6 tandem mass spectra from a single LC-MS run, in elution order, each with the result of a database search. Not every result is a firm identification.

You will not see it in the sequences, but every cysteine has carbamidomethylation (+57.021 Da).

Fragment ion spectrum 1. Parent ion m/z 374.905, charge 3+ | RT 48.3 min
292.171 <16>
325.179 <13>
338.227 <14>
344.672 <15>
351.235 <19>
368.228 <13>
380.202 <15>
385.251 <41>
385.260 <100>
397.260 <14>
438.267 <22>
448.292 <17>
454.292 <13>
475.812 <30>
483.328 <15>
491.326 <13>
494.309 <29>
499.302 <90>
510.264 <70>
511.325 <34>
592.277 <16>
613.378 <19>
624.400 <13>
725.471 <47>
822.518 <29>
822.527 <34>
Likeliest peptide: ATKPLLNPLR - 0.99
Mods: none; Calculated mass: 1121.6921 Da
Assignments:
385.26  y3
499.30  y4
725.47  y6
822.52  y7
475.81  y8++
511.33  b5
624.40  b6
368.23  y3-NH3
483.33  a5

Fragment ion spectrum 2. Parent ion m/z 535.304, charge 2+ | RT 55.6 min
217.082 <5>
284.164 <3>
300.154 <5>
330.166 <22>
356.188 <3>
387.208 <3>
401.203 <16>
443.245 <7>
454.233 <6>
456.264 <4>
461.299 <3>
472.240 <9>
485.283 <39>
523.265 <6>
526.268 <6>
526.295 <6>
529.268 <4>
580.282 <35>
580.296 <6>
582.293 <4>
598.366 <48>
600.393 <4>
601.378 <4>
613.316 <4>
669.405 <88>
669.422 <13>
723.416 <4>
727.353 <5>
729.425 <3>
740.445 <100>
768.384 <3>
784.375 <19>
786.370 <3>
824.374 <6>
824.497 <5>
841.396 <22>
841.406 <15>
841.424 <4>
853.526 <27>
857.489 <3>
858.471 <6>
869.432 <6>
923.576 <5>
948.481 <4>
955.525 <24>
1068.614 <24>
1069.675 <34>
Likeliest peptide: TDLAAINVPR - 0.99
Mods: none; Calculated mass: 1068.5928 Da
Assignments:
485.28  y4
598.37  y5
669.41  y6
740.45  y7
853.53  y8
217.08  b2
330.17  b3
401.20  b4
472.24  b5
723.42  y7-NH3
454.23  b5-H2O
526.30  prec-H2O++
300.15  int DLA

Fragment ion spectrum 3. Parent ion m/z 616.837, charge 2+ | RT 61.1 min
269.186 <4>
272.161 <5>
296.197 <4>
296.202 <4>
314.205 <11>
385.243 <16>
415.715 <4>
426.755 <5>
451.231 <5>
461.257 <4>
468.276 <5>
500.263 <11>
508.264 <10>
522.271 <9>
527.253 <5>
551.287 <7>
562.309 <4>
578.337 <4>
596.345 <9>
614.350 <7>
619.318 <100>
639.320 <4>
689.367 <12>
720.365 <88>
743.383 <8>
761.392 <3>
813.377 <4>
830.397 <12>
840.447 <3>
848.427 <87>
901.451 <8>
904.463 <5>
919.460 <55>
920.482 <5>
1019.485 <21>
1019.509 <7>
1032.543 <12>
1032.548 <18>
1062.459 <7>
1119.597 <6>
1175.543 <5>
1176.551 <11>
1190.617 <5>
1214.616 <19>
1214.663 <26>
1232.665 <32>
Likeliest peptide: LSLAQTPEAFR - 0.99
Mods: none; Calculated mass: 1231.6561 Da
Assignments:
522.27  y4
619.32  y5
720.37  y6
848.43  y7
919.46  y8
1032.55  y9
314.21  b3
385.24  b4
614.35  b6
840.45  b8
415.72  y7-H2O++
901.45  y8-H2O
451.23  y8-H2O++
508.26  y9-NH3++
551.29  y10-H2O++
296.20  b3-H2O
596.35  b6-H2O
1232.67  prec
272.16  int SLA

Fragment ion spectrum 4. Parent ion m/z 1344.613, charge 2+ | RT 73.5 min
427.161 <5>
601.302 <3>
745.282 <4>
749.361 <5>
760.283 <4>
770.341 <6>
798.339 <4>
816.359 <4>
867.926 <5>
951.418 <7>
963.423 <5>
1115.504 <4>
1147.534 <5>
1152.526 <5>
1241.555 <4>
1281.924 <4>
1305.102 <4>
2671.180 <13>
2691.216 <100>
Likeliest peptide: NGSGAGGDSIFLANSVQYSDFNGPGEK - 0.60; else another sequence or form - 0.40
Assignments:
601.30  y6
1241.56  y11
816.36  b10
963.42  b11
1147.53  b13
427.16  b6-NH3
798.34  b10-H2O

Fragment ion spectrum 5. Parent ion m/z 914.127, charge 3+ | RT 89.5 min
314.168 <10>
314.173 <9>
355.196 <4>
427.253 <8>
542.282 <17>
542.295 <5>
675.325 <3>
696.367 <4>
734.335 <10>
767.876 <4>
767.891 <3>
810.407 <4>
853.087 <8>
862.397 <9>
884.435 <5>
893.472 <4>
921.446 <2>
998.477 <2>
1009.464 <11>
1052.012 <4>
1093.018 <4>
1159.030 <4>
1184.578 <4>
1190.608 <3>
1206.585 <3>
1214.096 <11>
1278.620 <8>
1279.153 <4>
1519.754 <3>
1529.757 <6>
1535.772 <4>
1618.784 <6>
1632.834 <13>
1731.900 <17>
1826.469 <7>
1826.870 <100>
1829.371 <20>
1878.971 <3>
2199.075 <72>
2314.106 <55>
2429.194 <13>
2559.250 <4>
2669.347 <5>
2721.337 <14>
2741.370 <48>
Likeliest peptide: ALEIDPSSADAHAALAVVFQTEMEPK - 0.90
Mods: none; Calculated mass: 2739.3425 Da
Assignments:
734.34  y6
862.40  y7
1009.46  y8
696.37  y12++
2199.08  y21
2314.11  y22
1214.10  y23++
2669.35  y25
314.17  b3
427.25  b4
542.28  b5
884.44  b9
1278.62  b13
675.33  b14++
1632.83  b17
1731.90  b18
1878.97  b19
1184.58  b23++
355.20  y3-H2O

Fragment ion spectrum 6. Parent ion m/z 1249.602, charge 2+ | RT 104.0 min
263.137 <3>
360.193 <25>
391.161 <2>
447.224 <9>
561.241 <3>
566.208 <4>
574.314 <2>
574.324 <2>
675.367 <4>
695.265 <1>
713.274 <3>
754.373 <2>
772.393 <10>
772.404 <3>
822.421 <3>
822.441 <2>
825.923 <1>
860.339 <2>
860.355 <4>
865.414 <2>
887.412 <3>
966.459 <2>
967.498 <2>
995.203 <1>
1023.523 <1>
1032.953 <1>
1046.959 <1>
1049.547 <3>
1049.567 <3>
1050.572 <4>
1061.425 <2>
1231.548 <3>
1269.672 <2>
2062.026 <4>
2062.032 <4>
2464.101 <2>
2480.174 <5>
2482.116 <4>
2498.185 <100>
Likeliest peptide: SDYAEFFNSGIAFGGLFTGAEGLK - 0.90
Mods: none; Calculated mass: 2497.1802 Da
Assignments:
574.32  y6
675.37  y7
822.44  y8
1049.57  y11
2062.03  y20
566.21  b5
713.27  b6
860.34  b7
1061.43  b9
1231.55  b11
695.27  b6-H2O
2498.19  prec

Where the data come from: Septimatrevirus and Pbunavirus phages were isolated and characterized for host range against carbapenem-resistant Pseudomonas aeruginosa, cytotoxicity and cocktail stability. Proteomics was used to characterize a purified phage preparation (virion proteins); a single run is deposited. For digestion, trypsin was used. Instrument for these spectra: timsTOF HT.